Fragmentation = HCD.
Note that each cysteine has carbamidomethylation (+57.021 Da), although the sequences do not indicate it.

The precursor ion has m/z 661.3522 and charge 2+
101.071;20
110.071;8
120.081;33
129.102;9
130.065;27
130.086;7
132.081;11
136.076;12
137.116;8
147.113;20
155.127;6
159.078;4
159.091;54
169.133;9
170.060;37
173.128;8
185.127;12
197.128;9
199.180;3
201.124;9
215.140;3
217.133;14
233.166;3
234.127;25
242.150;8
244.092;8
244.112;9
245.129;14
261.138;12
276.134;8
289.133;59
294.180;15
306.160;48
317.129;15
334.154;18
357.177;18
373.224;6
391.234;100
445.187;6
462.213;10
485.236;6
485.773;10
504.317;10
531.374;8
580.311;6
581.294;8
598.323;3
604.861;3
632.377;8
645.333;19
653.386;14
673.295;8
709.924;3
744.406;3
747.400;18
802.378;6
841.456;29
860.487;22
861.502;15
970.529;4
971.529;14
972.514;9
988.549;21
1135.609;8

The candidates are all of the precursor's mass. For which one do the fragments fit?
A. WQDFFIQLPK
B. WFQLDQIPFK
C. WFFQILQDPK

Chosen: B (WFQLDQIPFK).

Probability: 0.99
Fragment annotation: 391.23 is y3; 159.09 is imm. W; 306.16 is a2; 120.08 is imm. F; 860.49 is y7; 988.55 is y8; 101.07 is imm. Q; 147.11 is y1; 334.15 is b2; 747.40 is y6; 357.18 is internal-QLD; 294.18 is y2; 217.13 is internal-PF-CO; 245.13 is internal-PF; 504.32 is y4; 485.77 is y8-H2O 2+; 462.21 is b3; 129.10 is y1-H2O; 242.15 is internal-QL; 244.09 is internal-DQ; 632.38 is y5; 1135.61 is y9; 276.13 is internal-FQ; 673.30 is b5-NH3; 130.09 is y1-NH3; 485.24 is internal-QLDQ; 445.19 is b3-NH3; 373.22 is y3-H2O; 970.53 is y8-H2O